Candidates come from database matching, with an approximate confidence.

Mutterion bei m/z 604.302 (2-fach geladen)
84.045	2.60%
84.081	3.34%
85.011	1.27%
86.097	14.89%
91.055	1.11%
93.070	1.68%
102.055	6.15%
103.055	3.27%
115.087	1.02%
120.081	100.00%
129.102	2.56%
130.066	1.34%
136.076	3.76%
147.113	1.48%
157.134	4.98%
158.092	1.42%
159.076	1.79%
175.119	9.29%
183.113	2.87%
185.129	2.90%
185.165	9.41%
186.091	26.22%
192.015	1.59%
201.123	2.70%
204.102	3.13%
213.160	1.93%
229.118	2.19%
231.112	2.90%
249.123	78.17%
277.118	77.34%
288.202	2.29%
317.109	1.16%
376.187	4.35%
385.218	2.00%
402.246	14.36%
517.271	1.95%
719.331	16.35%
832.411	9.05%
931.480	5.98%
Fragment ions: {"175.119": "y1 +R", "288.202": "y2 +L", "402.246": "y3 +N", "517.271": "y4 +D", "719.331": "y6 +DS", "832.411": "y7 +L", "931.480": "y8 +V", "277.118": "b2 +FE", "376.187": "b3 +V", "158.092": "y1-NH3", "385.218": "y3-NH3", "249.123": "a2", "185.165": "int. VL-CO", "201.123": "int. EV-CO", "213.160": "int. VL", "229.118": "int. EV", "317.109": "int. SDN", "84.045": "immonium E-H2O", "86.097": "immonium L/I", "102.055": "immonium E", "120.081": "immonium F"}
Candidate peptides:
1. FEVLDSDNLR, probability 0.99
Monoisotopic mass: 1206.5881 Da
Matched intensity: 84%
Bonds covered: 7 of 9
Source protein: Protein translocase subunit SecA (secA, A0A0B6AHV7)
Position in protein: 615-624
Protein's organism: Priestia megaterium

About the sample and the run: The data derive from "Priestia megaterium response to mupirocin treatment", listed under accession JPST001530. The sample was obtained from Priestia megaterium NBRC 15308 = ATCC 14581. The sample: strain: NBRC 15308 (ATCC 14581). The proteins had been digested by trypsin. These spectra were measured on Q Exactive.